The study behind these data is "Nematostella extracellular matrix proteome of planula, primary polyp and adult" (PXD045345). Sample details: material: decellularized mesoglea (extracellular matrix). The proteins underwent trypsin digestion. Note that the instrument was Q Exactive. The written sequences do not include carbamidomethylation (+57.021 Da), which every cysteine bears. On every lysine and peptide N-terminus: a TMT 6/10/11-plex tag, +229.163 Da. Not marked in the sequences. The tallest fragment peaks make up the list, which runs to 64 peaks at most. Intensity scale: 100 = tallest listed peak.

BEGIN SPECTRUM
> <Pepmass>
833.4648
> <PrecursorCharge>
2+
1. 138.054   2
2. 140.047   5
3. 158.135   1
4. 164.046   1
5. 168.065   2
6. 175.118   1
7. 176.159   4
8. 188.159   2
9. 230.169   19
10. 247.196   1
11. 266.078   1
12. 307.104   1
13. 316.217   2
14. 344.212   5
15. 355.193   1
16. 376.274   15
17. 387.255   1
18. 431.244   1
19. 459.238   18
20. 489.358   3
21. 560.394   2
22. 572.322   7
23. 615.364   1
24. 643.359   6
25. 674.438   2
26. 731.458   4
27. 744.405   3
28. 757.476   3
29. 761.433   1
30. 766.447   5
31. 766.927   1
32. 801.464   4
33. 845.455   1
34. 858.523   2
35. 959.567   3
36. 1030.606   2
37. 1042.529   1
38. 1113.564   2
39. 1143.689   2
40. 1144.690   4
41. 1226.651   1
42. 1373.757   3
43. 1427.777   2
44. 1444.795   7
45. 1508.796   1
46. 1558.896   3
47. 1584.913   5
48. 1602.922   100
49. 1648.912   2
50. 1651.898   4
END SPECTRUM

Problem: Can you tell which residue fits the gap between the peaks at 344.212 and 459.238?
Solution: That is a gap of 115.026, so it matches aspartate (D) (residue mass 115.027).

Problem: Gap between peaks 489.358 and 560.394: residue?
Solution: A difference of 71.036 is observed; it matches alanine (A), residue mass 71.037.

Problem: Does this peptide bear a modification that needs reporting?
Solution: Yes. Modification entry: oxidation on M7.

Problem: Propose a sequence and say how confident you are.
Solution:
- NDLATTM(+15.99)NALK: firm

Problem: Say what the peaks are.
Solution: 230.169: tag ion; 316.217: a1; 344.212: b1; 376.274: y1; 431.244: a2; 459.238: b2; 489.358: y2; 560.394: y3; 572.322: b3; 615.364: a4; 643.359: b4; 674.438: y4; 744.405: b5; 757.476: y5-CH4SO; 801.464: precursor-CH4SO^2+; 845.455: b6; 858.523: y6-CH4SO; 959.567: y7-CH4SO; 1030.606: y8-CH4SO; 1042.529: b8-CH4SO; 1113.564: b9-CH4SO; 1143.689: y9-CH4SO; 1226.651: b10-CH4SO

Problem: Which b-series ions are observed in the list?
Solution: b1, b2, b3, b4, b5 and b6.

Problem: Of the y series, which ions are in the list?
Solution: y1, y2, y3 and y4.

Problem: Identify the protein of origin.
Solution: Uncharacterized protein (NEMVEDRAFT_v1g243181, A7S6D7), residues 85 to 95.